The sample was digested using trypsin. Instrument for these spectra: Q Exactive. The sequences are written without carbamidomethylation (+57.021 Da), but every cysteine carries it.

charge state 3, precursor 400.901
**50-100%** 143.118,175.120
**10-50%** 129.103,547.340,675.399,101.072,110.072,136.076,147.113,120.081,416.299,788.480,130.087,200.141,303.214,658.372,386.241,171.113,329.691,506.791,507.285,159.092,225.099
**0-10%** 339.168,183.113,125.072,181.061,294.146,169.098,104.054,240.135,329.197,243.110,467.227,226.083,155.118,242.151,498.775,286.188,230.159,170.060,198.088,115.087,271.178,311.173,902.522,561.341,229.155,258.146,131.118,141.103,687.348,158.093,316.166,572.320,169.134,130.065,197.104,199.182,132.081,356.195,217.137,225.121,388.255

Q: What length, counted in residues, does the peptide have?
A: Residues: 10.

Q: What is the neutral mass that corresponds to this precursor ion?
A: Multiplying (m/z − 1.00728) by 3 gives a neutral mass of 1199.681 Da.

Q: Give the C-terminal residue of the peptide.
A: Arginine, R.

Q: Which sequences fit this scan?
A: {"GLQNLQMLKR": "very high, 99%"}

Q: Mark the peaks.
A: {"imm. Q": 101.072, "imm. M": 104.054, "a2": 143.118, "y1-NH3": 158.093, "b2": 171.113, "y1": 175.120, "y3-NH3^2": 200.141, "int LQ": 242.151, "int QN": 243.110, "a3": 271.178, "y2-NH3": 286.188, "y2": 303.214, "y5-NH3^2": 329.691, "int LQN": 356.195, "y3": 416.299, "y8-NH3^2": 507.285, "y4": 547.340, "y5-NH3": 658.372, "y5": 675.399, "y6": 788.480, "y7": 902.522}

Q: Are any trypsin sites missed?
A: 1, located after K9.

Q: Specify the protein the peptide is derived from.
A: Iron-sulfur cluster biosynthesis protein Isd11 (NCU02007, Q7SFM5), residues 64 to 73.

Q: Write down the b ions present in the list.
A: b2.

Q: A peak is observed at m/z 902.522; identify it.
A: The ion y7 accounts for m/z 902.522: the last 7 residues (NLQMLKR), charge 1+.